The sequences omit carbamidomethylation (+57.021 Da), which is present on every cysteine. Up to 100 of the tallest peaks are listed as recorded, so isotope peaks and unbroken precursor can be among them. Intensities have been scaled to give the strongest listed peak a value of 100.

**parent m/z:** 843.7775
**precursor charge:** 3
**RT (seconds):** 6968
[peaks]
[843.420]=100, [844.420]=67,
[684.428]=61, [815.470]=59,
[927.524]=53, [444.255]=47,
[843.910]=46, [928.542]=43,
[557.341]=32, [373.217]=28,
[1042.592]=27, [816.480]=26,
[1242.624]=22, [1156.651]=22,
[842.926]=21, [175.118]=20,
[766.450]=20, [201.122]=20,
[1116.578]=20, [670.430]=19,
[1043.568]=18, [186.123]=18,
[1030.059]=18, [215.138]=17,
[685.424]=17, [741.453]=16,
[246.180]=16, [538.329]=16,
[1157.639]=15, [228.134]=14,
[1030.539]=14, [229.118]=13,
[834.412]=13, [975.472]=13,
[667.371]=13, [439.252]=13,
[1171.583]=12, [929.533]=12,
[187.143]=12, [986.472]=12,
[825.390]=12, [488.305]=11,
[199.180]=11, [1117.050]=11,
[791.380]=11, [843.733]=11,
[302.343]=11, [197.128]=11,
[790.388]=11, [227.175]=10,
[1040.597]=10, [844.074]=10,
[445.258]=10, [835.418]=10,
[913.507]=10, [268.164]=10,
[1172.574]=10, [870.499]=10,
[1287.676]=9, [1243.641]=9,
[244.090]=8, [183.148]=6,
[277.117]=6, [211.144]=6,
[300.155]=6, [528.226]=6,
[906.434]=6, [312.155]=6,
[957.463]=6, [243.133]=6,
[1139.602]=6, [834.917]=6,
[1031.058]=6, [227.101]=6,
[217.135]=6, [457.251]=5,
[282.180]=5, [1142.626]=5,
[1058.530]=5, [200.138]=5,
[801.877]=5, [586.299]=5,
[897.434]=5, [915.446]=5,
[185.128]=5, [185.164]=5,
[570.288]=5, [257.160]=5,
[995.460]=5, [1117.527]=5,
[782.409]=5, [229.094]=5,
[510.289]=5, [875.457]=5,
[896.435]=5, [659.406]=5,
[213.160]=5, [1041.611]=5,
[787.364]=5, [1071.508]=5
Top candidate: AGKPAIEVFEEAMNNIMPVLEVK
Probability correct: 0.99
PTMs: none; Molecular formula: C113H185N27O34S2; Calculated monoisotopic mass: 2528.3019 Da; Intensity explained: 28%; Cleavages seen: 14 of 22; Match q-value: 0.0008
Peaks accounted for:
y2 246.180
y4 488.305
y6 684.428
y7 815.470
y8 928.542
y9 1042.592
y10 1156.651
y11 1287.676
b3 257.160
b6 538.329
b7 667.371
b8 766.450
b9 913.507
b9(2+) 457.251
b11 1171.583
b11(2+) 586.299
b12 1242.624
y10-NH3 1139.602
internal-PAI 282.180
internal-PVLE 439.252
internal-PAIEV 510.289
y7 M+1 816.480

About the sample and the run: Proteins were proteolysed with trypsin.